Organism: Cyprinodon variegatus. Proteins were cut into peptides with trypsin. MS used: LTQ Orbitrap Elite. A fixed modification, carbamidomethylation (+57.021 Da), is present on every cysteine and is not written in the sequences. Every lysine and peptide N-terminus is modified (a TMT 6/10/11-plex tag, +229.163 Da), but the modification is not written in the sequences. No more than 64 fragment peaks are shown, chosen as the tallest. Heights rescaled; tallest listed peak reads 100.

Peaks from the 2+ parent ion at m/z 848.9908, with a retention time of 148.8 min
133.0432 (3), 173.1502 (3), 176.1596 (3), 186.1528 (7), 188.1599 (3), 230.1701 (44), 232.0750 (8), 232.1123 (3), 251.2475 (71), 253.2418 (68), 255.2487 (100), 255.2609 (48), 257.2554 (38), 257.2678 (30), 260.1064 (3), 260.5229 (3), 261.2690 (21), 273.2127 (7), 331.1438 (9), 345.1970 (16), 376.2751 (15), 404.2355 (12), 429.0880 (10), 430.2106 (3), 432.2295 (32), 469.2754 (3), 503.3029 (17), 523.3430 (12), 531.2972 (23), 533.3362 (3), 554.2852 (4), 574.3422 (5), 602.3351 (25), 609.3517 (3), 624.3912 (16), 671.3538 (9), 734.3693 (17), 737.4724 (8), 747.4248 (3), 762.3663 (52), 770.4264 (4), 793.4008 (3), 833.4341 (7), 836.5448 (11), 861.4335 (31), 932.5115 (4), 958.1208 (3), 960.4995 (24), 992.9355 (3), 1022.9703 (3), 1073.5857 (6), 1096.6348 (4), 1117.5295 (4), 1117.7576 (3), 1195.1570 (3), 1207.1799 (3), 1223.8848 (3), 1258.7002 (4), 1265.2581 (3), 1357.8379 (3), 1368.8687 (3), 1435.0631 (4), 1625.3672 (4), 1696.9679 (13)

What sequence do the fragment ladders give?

Precursor record: m/z 848.9908 | charge 2+ | neutral mass 1695.967 Da.

Take water plus a proton (19.018) as the start and read the y series from the C-terminus:
y1 376.2751: +357.2573 = K(+229.16)
y2 523.3430: +147.0679 = F
y3 624.3912: +101.0482 = T
y4 737.4724: +113.0812 = L/I
y5 836.5448: +99.0724 = V
Step from the final y ion to the whole peptide (MH+): 860.43 = a gap, not read here

b series, read from the N-terminus, starting from a proton (1.007):
b1 345.1970: +344.1897 = D with the terminal +229.16
b2 432.2295: +87.0325 = S
b3 531.2972: +99.0677 = V
b4 602.3351: +71.0379 = A
b5 762.3663: +160.0312 = C(+57.02)
b6 861.4335: +99.0672 = V
b7 960.4995: +99.0660 = V
b8 1073.5857: +113.0862 = L/I
Last b ion to MH+ minus water: 605.38 = a gap, not read here

DSVACVVLTFK, calculated mass 1695.964 Da, is the peptide that was matched. Caveat: nothing in these steps tells L from I.

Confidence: 0.99
Matched peaks:
- 133.0432: immonium C(cam)
- 230.1701: tag ion
- 331.1438: internal VAC
- 345.1970: b_1
- 376.2751: y_1
- 404.2355: a_2
- 430.2106: internal VACV
- 432.2295: b_2
- 503.3029: a_3
- 523.3430: y_2
- 531.2972: b_3
- 574.3422: a_4
- 602.3351: b_4
- 624.3912: y_3
- 734.3693: a_5
- 737.4724: y_4
- 762.3663: b_5
- 833.4341: a_6
- 836.5448: y_5
- 861.4335: b_6
- 932.5115: a_7
- 960.4995: b_7
- 1073.5857: b_8
- 1696.9679: p